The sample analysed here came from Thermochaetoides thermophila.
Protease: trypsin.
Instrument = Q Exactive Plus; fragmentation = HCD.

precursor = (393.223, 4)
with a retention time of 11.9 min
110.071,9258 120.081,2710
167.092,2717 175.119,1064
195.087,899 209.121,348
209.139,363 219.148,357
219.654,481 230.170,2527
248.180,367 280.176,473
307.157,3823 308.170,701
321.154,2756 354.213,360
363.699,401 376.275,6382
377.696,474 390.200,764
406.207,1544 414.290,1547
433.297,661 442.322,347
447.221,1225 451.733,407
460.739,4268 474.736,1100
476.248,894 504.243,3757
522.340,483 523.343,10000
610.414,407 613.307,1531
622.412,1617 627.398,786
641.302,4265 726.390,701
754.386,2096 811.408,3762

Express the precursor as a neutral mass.
The expression (m/z − 1.00728) × 4 evaluates to 1568.863 Da.

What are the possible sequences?
[TMT6plex]-C[Carbamidomethyl]GGHLGHVFK[TMT6plex] (prob. 99%)

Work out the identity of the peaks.
  376.275 y1
  523.343 y2
  622.412 y3
  390.200 b1
  447.221 b2
  504.243 b3
  641.302 b4
  321.154 b4^2
  754.386 b5
  377.696 b5^2
  811.408 b6
  406.207 b6^2
  474.736 b7^2
  476.248 a3
  613.307 a4
  726.390 a5
  167.092 GH-CO internal
  195.087 GH internal
  308.170 GHL internal
  110.071 immonium H
  120.081 immonium F
  230.170 tag ion

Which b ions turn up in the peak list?
b1, b2, b3, b4, b5, b6 and b7.

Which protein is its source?
Peptide-methionine (R)-S-oxide reductase (CTHT_0044150, G0S911, Chaetomium thermophilum), residues 101 to 110.

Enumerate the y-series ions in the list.
y1, y2 and y3.